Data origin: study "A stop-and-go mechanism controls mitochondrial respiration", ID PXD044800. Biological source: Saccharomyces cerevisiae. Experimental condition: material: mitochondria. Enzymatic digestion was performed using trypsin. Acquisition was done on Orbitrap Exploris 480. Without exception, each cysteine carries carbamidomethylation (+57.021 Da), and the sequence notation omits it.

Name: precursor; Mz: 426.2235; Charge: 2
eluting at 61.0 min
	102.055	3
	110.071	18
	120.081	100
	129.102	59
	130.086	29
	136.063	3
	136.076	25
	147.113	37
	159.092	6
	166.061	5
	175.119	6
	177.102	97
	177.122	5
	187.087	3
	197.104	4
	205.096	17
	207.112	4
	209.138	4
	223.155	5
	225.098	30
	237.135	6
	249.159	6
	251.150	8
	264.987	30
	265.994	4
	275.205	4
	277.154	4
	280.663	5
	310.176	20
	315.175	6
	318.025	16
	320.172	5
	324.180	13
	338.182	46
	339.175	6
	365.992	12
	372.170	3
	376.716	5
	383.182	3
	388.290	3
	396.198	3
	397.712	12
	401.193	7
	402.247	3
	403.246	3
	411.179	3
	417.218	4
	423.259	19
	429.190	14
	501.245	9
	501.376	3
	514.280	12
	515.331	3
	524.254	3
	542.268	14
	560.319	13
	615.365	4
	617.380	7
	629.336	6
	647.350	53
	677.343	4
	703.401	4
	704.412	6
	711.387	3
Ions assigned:
147.113  y1 +K
310.176  y2 +Y
423.259  y3 +L
560.319  y4 +H
280.663  y4 2+
647.350  y5 +S
324.180  y5 2+
397.712  y6 2+ +F
205.096  b2 +GF
429.190  b4 +SH
542.268  b5 +L
129.102  y1-H2O
130.086  y1-NH3
629.336  y5-H2O
315.175  y5-H2O 2+
187.087  b2-H2O
411.179  b4-H2O
524.254  b5-H2O
177.102  a2
401.193  a4
514.280  a5
417.218  parent-H2O 2+
197.104  internal SH-CO
223.155  internal HL-CO
225.098  internal SH
249.159  internal LY-CO
251.150  internal HL
277.154  internal LY
320.172  internal SHL-H2O
338.182  internal SHL
501.245  internal SHLY
110.071  imm. H
120.081  imm. F
136.076  imm. Y
Candidates: {"GFSHLYK": "confident, 99%"}
PTMs: none
Molecular formula: C41H58N10O10
Calculated mass: 850.4337 Da
Precursor mass error: -1.5 ppm
Matched intensity: 80%
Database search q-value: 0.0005
Protein: Mitochondrial 2-oxodicarboxylate carrier 1 (ODC1, Q03028)
Protein's organism: Saccharomyces cerevisiae
Precursor neutral mass: 850.432 Da
Specificity: one end was not made by the enzyme
Order not shown by the fragments: none